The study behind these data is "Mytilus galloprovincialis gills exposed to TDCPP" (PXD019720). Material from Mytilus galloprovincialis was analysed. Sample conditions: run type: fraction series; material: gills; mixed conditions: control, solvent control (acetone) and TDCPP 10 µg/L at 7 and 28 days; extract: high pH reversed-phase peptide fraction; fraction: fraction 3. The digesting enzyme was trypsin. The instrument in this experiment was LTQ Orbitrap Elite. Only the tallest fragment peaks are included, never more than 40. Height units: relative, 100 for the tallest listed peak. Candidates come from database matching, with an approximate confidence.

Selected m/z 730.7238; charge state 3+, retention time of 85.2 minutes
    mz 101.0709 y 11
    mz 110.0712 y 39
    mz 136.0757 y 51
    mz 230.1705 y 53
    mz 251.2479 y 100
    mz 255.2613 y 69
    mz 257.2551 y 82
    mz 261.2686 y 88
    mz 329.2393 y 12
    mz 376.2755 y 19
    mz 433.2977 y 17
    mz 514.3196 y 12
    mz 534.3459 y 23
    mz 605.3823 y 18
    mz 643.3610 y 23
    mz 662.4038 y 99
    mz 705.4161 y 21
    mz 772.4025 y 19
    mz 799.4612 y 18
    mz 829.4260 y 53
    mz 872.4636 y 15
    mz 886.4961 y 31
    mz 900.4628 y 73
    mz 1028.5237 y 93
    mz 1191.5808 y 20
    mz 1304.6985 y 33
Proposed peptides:
1. (+229.16)-VANEEGAQYISHGATGK(+229.16) [almost certain]
Modifications: a TMT 6/10/11-plex tag on the N-terminus and a TMT 6/10/11-plex tag on K17
Precursor mass error: +0.6 ppm
Intensity explained: 64%
Backbone bonds with an ion: 15 of 16
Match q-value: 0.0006
Organism: Mytilus galloprovincialis
Observed mass: 2189.150 Da
Order not fixed by the main ion series: A2-N3
Assignments: imm. Q (101.07) | imm. H (110.07) | imm. Y (136.08) | intact tag (230.17) | b1+ (329.24) | y1+ (376.28) | y2+ (433.30) | b3+ (514.32) | y3+ (534.35) | y4+ (605.38) | b4+ (643.36) | y5+ (662.40) | b5+ (772.40) | y6+ (799.46) | b6+ (829.43) | a7+ (872.46) | y7+ (886.50) | b7+ (900.46) | b8+ (1028.52) | b9+ (1191.58)